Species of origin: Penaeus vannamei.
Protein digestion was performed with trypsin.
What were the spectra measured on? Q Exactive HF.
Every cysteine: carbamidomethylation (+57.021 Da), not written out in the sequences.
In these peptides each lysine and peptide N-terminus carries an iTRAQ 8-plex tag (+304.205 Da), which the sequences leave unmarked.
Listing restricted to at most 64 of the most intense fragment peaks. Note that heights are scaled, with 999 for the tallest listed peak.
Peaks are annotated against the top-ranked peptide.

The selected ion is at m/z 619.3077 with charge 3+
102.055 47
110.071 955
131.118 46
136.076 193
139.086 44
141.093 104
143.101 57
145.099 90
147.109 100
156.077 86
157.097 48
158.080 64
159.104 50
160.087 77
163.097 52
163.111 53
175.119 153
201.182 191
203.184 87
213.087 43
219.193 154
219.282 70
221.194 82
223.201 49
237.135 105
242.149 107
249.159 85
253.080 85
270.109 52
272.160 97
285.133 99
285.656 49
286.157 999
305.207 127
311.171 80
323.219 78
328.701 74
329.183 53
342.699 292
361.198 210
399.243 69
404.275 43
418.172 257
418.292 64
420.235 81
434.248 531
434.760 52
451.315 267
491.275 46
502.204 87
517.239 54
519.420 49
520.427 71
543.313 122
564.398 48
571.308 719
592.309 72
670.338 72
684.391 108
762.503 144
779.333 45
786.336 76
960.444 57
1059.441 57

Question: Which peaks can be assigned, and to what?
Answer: y3 +HFD (418.17), y4 +V (517.24), y7 +GPD (786.34), y10 +ASD (1059.44), b1 +E (434.25), b2 +H (571.31), b2(2+) (286.16), b3 +I (684.39), b3(2+) (342.70), b4(2+) +I (399.24), b5(2+) +A (434.76), b10(2+) (670.34), a2 (543.31), PD internal (213.09), VH internal (237.14), DGP internal (270.11), IAS internal (272.16), HF internal (285.13), immonium E (102.06), immonium H (110.07)

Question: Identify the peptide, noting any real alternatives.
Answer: EHIIASDGPDVHFD
Estimated probability: 0.99

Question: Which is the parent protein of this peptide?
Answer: VCBS repeat-containing protein (C7M84_000902, A0A423TV81), residues 168 to 181.